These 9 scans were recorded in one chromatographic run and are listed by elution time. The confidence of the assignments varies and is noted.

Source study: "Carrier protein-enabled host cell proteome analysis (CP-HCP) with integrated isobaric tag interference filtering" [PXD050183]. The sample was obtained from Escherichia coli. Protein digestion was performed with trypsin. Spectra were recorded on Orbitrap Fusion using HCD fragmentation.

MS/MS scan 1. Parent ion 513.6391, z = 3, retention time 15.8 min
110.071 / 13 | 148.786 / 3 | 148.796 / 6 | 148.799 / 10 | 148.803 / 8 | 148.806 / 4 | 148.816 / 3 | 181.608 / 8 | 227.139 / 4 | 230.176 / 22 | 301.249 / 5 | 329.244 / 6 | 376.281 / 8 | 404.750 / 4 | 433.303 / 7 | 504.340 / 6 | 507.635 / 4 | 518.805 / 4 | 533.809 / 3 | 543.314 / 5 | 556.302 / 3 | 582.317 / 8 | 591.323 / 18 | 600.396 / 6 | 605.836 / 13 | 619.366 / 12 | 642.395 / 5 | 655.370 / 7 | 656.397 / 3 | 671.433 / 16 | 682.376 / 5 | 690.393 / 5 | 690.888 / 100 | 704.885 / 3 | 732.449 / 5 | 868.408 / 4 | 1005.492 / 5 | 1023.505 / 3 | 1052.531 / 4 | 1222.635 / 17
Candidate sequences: unassigned
Measured neutral mass: 1537.895 Da

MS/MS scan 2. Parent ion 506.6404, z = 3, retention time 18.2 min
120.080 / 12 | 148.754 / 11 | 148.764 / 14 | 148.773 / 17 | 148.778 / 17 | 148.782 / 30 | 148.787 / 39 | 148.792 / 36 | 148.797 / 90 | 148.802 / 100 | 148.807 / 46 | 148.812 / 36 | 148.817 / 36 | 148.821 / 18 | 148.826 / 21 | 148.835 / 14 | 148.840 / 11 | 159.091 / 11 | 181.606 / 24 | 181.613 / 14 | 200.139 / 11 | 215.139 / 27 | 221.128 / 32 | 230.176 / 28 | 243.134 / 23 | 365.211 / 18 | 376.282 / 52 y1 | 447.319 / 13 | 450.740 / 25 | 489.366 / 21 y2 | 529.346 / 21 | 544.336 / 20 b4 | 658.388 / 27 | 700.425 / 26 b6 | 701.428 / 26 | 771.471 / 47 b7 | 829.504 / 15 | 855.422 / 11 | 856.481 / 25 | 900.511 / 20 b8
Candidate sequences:
#1 (+229.16)-LSGGVGAEELK(+229.16): very strong, 99%
Modified residues: a TMT 6/10/11-plex tag on the N-terminus and a TMT 6/10/11-plex tag on K11; Formula: C61[13C]8H118N14[15N]2O21; Mass error: +8.4 ppm; Explained intensity: 17%; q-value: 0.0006; Measured neutral mass: 1516.899 Da; Order not fixed by the main ion series: L1-G4, V5-G6

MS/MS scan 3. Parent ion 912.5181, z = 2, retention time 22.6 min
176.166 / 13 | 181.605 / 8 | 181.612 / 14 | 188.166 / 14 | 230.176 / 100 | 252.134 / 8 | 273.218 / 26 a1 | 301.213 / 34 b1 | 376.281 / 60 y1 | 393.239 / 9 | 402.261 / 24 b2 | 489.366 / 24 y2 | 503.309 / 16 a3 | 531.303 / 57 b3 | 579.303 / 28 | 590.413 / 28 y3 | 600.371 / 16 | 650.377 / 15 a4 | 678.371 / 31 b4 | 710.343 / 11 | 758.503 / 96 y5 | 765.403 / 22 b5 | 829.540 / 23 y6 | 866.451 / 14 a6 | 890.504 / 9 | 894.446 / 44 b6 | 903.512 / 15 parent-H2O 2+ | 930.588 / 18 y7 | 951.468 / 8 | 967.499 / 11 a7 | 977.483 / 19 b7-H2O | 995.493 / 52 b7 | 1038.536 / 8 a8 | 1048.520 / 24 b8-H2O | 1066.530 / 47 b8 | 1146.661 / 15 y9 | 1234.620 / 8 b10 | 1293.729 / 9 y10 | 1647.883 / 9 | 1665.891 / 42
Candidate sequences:
#1 (+229.16)-ATEFSETAPATLK(+229.16): very strong, 99%
Modified residues: a TMT 6/10/11-plex tag on the N-terminus and a TMT 6/10/11-plex tag on K13; Formula: C76[13C]8H136N16[15N]2O26; Mass error: +7.4 ppm; Explained intensity: 72%; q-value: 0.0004; Measured neutral mass: 1823.022 Da; Order not fixed by the main ion series: P9-A10

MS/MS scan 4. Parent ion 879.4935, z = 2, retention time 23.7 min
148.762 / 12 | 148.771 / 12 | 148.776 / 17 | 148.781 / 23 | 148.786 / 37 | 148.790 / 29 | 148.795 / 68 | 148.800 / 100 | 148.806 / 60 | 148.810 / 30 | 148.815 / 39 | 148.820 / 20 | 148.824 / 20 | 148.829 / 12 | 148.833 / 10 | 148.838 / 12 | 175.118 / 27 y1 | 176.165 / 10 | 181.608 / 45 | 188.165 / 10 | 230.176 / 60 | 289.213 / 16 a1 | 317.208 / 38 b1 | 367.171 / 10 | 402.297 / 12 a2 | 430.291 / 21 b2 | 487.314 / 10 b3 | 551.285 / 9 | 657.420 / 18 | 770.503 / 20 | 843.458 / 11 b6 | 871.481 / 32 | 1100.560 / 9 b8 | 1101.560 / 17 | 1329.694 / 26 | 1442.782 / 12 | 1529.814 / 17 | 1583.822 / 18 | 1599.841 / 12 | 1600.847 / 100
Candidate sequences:
#1 (+229.16)-SIGNNQQEVLASLR: strong, 85%
Modified residues: a TMT 6/10/11-plex tag on the N-terminus; Formula: C71[13C]4H129N22[15N]O25; Mass error: +5.1 ppm; Explained intensity: 14%; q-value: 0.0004; Measured neutral mass: 1756.972 Da; Order not fixed by the main ion series: N4-Q6, Q7-E8, V9-L13

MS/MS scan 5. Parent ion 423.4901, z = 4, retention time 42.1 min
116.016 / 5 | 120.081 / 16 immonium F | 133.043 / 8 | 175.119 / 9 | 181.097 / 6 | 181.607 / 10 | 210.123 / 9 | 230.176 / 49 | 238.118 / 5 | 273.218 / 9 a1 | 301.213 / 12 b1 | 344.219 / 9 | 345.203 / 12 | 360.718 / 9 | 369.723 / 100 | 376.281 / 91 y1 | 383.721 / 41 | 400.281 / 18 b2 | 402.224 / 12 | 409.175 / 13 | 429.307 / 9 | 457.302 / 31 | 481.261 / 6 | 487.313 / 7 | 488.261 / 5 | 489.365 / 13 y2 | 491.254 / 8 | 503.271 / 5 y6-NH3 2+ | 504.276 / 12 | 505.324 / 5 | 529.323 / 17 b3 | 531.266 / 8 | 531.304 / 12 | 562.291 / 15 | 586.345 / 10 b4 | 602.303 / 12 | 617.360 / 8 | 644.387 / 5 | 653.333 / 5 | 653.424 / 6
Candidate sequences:
#1 (+229.16)-AVEGT(-18.01)PFEC(+57.02)LK(+229.16): moderate, 65%
#2 (+229.16)-AVEGTPFE(-18.01)C(+57.02)LK(+229.16): very weak, 20%
The peaks do not settle the modification site.
Measured neutral mass: 1689.931 Da

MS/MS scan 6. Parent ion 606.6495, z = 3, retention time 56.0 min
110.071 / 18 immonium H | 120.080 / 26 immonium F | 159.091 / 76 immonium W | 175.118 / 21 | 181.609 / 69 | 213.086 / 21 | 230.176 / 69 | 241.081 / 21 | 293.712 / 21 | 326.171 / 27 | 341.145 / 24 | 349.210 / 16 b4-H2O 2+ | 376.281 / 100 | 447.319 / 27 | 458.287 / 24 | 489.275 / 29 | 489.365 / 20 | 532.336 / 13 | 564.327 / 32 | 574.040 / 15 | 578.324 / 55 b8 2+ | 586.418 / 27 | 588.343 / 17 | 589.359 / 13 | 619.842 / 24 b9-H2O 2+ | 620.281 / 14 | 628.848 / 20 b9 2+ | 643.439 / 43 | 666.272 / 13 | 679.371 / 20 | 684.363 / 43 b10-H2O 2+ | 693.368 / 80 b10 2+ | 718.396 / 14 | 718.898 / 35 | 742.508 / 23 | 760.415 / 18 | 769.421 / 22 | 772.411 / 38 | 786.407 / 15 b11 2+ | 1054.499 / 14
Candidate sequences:
#1 IDK(+229.16)EGVFHTEWLD: very weak, 30%
Measured neutral mass: 1816.927 Da

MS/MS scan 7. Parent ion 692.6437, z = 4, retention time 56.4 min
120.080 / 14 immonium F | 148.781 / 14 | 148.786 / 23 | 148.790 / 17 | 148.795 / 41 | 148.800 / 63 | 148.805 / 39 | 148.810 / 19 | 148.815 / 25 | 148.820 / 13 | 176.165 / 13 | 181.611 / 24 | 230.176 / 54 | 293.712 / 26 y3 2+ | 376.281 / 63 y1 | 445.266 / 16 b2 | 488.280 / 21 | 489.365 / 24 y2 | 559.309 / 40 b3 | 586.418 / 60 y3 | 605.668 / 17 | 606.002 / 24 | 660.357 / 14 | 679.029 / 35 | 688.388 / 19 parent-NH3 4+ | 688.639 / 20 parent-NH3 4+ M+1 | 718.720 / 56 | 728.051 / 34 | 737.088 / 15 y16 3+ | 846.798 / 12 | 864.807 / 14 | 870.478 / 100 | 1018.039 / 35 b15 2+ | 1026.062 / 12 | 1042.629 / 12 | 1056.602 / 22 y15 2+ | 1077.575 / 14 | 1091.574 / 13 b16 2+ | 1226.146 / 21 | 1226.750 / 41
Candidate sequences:
#1 (+229.16)-TNNPPSAQIK(+229.16)PGEYGFPLK(+229.16) with a sodium ion in place of a proton (+21.982 Da); the site is not settled: weak, 40%
Measured neutral mass: 2766.546 Da

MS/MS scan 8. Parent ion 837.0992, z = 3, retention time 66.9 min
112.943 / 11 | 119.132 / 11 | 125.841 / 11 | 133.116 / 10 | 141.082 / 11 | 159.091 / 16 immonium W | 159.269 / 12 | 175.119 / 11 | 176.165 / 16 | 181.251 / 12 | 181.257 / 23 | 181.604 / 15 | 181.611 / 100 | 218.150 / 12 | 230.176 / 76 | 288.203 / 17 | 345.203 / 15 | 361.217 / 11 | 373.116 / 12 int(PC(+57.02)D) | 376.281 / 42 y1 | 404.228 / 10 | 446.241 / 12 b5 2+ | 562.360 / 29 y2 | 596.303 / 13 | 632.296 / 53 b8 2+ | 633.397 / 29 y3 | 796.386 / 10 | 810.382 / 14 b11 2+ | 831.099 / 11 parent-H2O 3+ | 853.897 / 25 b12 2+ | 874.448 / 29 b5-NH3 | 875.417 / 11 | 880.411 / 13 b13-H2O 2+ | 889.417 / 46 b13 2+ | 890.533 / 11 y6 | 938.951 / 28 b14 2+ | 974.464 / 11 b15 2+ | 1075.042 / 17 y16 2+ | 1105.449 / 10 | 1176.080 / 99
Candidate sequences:
#1 (+229.16)-MSTWRPC(+57.02)DQVESAVAWK(+229.16): very strong, 99%
Modified residues: a TMT 6/10/11-plex tag on the N-terminus, carbamidomethylation on C7 and a TMT 6/10/11-plex tag on K17; Formula: C105[13C]8H175N27[15N]2O31S2; Mass error: +3.9 ppm; Explained intensity: 43%; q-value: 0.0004; Measured neutral mass: 2508.276 Da; Order not fixed by the main ion series: S2-R5, P6-D8, Q9-E11

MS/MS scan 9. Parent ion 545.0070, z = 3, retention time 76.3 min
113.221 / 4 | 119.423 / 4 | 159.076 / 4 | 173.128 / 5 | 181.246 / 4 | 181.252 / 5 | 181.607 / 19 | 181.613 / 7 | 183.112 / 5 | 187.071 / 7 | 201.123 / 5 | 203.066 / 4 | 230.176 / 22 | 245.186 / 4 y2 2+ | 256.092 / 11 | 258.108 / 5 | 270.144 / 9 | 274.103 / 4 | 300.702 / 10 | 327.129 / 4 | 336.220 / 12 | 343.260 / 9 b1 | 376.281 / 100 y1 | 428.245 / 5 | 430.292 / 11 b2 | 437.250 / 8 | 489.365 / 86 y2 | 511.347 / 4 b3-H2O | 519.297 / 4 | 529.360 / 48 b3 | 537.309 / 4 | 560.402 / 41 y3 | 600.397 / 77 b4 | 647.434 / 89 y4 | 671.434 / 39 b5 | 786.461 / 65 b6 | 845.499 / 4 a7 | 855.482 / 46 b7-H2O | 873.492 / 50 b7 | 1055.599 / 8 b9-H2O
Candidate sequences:
#1 (+229.16)-LSVAADSLSAIK(+229.16): very strong, 99%
Modified residues: a TMT 6/10/11-plex tag on the N-terminus and a TMT 6/10/11-plex tag on K12; Formula: C67[13C]8H131N15[15N]2O22; Mass error: +7.8 ppm; Explained intensity: 80%; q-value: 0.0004; Measured neutral mass: 1631.999 Da; Order not fixed by the main ion series: none